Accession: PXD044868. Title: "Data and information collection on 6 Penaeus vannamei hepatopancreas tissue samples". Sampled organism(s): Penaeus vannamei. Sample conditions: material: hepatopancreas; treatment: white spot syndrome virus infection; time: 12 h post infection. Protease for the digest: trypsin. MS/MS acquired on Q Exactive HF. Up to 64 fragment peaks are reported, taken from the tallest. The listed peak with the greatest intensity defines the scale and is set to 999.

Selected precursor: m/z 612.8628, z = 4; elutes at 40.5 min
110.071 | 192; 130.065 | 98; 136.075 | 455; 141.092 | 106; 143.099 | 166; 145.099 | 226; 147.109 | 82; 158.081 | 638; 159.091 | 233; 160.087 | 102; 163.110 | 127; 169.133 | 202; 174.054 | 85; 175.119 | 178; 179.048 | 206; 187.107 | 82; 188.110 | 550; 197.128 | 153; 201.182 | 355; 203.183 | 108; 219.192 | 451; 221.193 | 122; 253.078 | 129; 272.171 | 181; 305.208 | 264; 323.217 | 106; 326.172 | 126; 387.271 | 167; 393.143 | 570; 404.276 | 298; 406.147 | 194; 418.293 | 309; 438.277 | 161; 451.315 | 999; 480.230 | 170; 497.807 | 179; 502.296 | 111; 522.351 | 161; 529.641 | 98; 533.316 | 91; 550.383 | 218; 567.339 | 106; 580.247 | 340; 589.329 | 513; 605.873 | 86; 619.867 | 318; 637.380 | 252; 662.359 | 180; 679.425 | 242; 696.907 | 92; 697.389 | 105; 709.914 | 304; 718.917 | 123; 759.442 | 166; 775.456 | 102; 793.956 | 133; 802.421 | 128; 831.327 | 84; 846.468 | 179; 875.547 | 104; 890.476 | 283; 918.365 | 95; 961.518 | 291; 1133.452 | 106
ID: [iTRAQ8plex]-AGK[iTRAQ8plex]EPFPTIYVDAK[iTRAQ8plex]
Assignment confidence: 0.99
PTMs: an iTRAQ 8-plex tag on the N-terminus, an iTRAQ 8-plex tag on K3 and an iTRAQ 8-plex tag on K14 | Elemental formula: C93[13C]21H182N25[15N]3O30 | Precursor error: +1.2 ppm | Intensity explained: 23% | Backbone bonds with an ion: 7 of 13 | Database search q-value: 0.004 | Observed mass: 2447.422 Da
Assignments:
| m/z | ion |
|---|---|
| 451.32 | y1 |
| 522.35 | y2 |
| 637.38 | y3 |
| 497.81 | b4++ |
| 619.87 | b6++ |
| 718.92 | b8++ |
| 775.46 | b9++ |
| 709.91 | b8-H2O++ |
| 136.08 | immonium Y |
| 305.21 | intact tag |